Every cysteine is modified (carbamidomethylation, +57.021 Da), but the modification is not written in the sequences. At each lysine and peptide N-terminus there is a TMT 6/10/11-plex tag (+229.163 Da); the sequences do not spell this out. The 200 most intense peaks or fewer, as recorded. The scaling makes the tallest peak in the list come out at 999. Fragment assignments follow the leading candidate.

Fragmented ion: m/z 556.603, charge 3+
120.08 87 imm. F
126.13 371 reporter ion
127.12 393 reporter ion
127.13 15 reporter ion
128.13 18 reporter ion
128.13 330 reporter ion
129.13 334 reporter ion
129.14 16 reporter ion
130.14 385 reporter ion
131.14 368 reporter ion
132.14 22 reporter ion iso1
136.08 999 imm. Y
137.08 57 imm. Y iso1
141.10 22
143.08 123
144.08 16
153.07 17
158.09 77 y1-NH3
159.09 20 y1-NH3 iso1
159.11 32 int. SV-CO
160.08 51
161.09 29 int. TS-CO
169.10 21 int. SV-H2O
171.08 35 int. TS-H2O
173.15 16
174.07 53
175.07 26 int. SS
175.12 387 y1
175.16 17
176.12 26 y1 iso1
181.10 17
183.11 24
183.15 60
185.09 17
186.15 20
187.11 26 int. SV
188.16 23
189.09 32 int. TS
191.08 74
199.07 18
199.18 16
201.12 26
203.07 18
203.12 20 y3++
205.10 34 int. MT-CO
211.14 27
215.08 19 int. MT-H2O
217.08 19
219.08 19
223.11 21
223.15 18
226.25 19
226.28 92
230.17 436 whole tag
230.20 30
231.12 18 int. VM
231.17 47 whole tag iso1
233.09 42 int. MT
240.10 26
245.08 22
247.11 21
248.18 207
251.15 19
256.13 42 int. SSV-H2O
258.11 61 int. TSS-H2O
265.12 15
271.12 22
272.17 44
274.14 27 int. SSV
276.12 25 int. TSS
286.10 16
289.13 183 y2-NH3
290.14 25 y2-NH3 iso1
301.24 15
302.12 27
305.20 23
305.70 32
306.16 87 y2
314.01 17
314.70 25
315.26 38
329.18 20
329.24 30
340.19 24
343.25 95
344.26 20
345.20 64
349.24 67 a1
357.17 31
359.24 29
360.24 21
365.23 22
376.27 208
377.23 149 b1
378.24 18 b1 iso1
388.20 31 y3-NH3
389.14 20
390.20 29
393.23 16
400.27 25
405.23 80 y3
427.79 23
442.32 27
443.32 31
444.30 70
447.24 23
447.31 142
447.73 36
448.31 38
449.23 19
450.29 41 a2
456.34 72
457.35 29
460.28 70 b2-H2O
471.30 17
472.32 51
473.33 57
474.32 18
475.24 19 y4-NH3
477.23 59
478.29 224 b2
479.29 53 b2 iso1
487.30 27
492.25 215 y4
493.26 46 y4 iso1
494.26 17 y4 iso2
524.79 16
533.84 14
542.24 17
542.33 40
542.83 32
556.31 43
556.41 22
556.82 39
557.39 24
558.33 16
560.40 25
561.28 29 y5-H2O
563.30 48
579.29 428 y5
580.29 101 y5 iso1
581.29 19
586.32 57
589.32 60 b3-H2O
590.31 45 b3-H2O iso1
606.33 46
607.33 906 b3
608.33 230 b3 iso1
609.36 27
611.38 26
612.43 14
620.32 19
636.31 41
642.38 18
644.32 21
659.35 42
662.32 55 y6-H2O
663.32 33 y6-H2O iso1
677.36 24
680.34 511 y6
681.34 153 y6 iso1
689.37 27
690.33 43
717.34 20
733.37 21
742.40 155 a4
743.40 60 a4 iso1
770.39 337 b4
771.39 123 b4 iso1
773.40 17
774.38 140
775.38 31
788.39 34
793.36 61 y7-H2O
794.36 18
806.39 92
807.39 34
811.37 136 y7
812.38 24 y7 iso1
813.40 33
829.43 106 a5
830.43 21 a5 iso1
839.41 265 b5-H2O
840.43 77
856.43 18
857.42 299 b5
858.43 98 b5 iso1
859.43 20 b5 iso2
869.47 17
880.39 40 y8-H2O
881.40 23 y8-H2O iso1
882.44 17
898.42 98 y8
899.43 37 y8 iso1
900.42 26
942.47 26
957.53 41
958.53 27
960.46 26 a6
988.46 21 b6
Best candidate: FTEYSMTSSVMR
How sure: 99%
Other candidates: nothing close
Modifications: only the fixed ones | Chemical formula: C69[13C]4H115N16[15N]O23S2 | Calculated monoisotopic mass: 1666.7898 Da | Share of listed intensity explained: 71% | Cleavages seen: 11 of 11 | Source protein: Protein LTV1 homolog (LTV1, Q96GA3) | Location: 240-251 | Taxon: Homo sapiens | Order not shown by the fragments: none

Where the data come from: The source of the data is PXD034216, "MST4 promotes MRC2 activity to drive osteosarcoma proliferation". The biological source of the sample is Homo sapiens. Proteins were digested with trypsin. Fragmentation: HCD; instrument: Orbitrap Fusion.